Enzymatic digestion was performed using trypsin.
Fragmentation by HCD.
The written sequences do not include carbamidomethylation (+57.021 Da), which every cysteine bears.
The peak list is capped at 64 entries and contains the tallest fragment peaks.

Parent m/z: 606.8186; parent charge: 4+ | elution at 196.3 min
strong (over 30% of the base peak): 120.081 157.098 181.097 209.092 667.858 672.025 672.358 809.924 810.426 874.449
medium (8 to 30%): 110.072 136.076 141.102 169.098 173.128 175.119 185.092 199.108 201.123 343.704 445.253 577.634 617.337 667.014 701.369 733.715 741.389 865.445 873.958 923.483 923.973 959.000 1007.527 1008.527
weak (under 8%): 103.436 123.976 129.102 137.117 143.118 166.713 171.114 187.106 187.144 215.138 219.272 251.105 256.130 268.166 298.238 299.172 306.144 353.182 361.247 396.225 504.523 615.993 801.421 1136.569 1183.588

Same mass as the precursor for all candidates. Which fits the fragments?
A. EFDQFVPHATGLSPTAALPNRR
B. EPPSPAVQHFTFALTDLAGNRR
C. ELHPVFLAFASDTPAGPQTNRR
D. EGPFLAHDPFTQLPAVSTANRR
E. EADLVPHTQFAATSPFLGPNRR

(B)
For the b and y ions, the match counts are 1 for A, 13 for B, 1 for C, 2 for D and 1 for E.

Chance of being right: 99%
Fragment annotation:
* 110.072 = imm. H
* 120.081 = imm. F
* 175.119 = y1
* 199.108 = a2
* 209.092 = b2-H2O
* 256.130 = int(SPA)
* 268.166 = int(PAV)
* 299.172 = int(AVQ)
* 306.144 = b3-H2O
* 343.704 = y6²⁺
* 353.182 = int(PSPA)
* 396.225 = int(PAVQ)
* 445.253 = y3
* 615.993 = y16³⁺
* 617.337 = y11²⁺
* 667.858 = y12²⁺
* 672.025 = y18³⁺
* 672.358 = y18³⁺ M+1
* 741.389 = y13²⁺
* 801.421 = y7
* 809.924 = y14²⁺
* 810.426 = y14²⁺ M+1
* 865.445 = y15-NH3²⁺
* 873.958 = y15²⁺
* 923.483 = y16²⁺
* 959.000 = y17²⁺
* 1007.527 = y18²⁺